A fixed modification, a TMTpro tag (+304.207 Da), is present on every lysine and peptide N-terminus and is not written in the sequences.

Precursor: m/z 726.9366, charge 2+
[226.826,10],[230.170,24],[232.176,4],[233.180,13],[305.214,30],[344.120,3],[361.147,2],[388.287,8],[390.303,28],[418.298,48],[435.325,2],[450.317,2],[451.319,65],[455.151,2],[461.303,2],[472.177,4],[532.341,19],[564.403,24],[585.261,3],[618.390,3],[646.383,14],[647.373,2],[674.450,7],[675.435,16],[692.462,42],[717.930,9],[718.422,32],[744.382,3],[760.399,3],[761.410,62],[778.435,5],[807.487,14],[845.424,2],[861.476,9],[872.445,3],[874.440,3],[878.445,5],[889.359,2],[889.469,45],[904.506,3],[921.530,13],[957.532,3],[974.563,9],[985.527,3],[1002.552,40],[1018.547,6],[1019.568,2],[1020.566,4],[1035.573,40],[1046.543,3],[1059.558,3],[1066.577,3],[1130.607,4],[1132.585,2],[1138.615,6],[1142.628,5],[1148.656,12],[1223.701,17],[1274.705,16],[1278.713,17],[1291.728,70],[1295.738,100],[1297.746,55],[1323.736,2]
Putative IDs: {"INNDQIK": "99%"}
Modified residues: only the fixed ones; Formula: C51[13C]14H111N13[15N]4O19; Calculated monoisotopic mass: 1451.8593 Da; Precursor mass error: -0.5 ppm; Explained intensity: 59%; Bonds covered: 6 of 6; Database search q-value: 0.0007; Species: Bdellovibrio bacteriovorus; Stretches of unproven order: none
Assignments: whole tag = 305.214, internal NND = 344.120, a1 = 390.303, b1 = 418.298, y1 = 451.319, internal NNDQ = 472.177, b2 = 532.341, y2 = 564.403, a3 = 618.390, b3 = 646.383, y3-H2O = 674.450, y3-NH3 = 675.435, y3 = 692.462, p-H2O++ = 717.930, p-NH3++ = 718.422, b4-NH3 = 744.382, b4 = 761.410, y4 = 807.487, a5 = 861.476, b5-NH3 = 872.445, b5 = 889.469, y5-NH3 = 904.506, y5 = 921.530, a6 = 974.563, b6-NH3 = 985.527, b6 = 1002.552, y6-NH3 = 1018.547, y6 = 1035.573

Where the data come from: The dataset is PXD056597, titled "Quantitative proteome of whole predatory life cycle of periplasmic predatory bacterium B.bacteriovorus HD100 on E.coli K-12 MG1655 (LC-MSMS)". This sample is of Bdellovibrio bacteriovorus HD100 origin. Sample details: strain: HD100 and K-12 MG1655; material: cell pellet; genotype: wild type; medium: Ca/HEPES buffer. The sample was digested using trypsin. The data come from Orbitrap Fusion Lumos.